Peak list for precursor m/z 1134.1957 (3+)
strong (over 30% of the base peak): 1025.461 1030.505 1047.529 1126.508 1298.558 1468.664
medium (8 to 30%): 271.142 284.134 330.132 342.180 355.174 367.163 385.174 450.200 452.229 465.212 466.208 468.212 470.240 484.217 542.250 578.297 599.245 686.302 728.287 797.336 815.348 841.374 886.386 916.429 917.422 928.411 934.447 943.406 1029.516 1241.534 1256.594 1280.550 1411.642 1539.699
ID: QAAAQPHTEIPEGTTAEEAGIGDTPSLEDEAAGH (prob. 0.99)
PTMs: none; Chemical formula: C141H218N40O58; Monoisotopic mass: 3399.5339 Da; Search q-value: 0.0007; Protein: Microtubule-associated protein tau (MAPT, P10636); Termini: one end was not made by the enzyme; Order taken from the database: Q1-A3, P6-E9, P11-E18, A32-H34
Marked peaks:
ion	m/z
y3	284.134
y4	355.174
y5	484.217
y6	599.245
y7	728.287
y8	841.374
y9	928.411
y10	1025.461
y11	1126.508
y12	1241.534
y13	1298.558
y14	1411.642
y15	1468.664
y16	1539.699
b3	271.142
b4	342.180
b5	470.240
b9	934.447
b10	1047.529
y5-H2O	466.208
y13-H2O	1280.550
b5-H2O	452.229
b9-H2O	916.429
b9-NH3	917.422
b10-H2O	1029.516
b10-NH3	1030.505
b12-NH3	1256.594
AEE internal	330.132
PEGT internal	385.174
PHTE internal	465.212
PSLED internal	542.250
PHTEI internal	578.297

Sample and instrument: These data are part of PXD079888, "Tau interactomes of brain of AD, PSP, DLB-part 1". Organism: Homo sapiens. Misfolded tau aggregates were immunoprecipitated from postmortem brain of patients with Alzheimer's disease, progressive supranuclear palsy and dementia with Lewy bodies to compare disease-specific tau interactomes. PBS-soluble and sarkosyl-soluble brain fractions were pulled down with the misfolded-tau antibody T18 and quantified by label-free LC-MS/MS, with each sample injected twice. Experimental condition: material: postmortem brain; clinical group: progressive supranuclear palsy; treatment: pull-down with T18 anti-misfolded tau antibody. enzyme=trypsin. The mass spectrometer used was Q Exactive, with HCD as the fragmentation method.